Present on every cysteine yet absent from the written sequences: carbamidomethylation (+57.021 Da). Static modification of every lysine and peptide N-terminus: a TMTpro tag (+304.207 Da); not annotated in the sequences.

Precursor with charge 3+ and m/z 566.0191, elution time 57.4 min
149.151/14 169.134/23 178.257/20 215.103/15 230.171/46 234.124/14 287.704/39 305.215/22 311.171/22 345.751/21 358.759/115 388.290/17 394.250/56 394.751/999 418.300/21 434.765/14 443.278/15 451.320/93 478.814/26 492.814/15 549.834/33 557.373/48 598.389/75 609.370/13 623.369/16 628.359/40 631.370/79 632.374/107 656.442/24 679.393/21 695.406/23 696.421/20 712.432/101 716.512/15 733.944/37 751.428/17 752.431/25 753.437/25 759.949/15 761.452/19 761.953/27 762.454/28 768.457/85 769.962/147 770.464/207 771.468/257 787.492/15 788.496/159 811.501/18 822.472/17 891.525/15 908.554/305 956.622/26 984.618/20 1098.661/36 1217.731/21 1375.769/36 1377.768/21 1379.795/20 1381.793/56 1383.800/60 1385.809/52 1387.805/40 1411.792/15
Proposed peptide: LRVDPVNFK
Certainty: 0.99
Other candidates: none found
PTMs: only the fixed ones | Mass error: +1.5 ppm | Explained intensity: 62% | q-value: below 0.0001 | Neutral mass: 1695.035 Da
Peaks accounted for: VD internal (215.103) | b2^2 (287.704) | whole tag (305.215) | PVN internal (311.171) | b4^2 (394.751) | b1 (418.300) | b5-17^2 (434.765) | b5^2 (443.278) | y1 (451.320) | b6^2 (492.814) | b7^2 (549.834) | b2-17 (557.373) | y2 (598.389) | b8^2 (623.369) | y8-17^2 (631.370) | b3-17 (656.442) | y3-17 (695.406) | y3 (712.432) | b4-17 (771.468) | b4 (788.496) | y4 (811.501) | y5-17 (891.525) | y5 (908.554) | a6 (956.622) | b6 (984.618) | b7 (1098.661)

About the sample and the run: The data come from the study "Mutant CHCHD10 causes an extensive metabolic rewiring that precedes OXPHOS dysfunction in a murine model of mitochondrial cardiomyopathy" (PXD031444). The sample was prepared from Mus musculus. Experimental condition: material: heart. Cleaved with trypsin. Fragmentation by HCD; spectra measured on Orbitrap Fusion Lumos.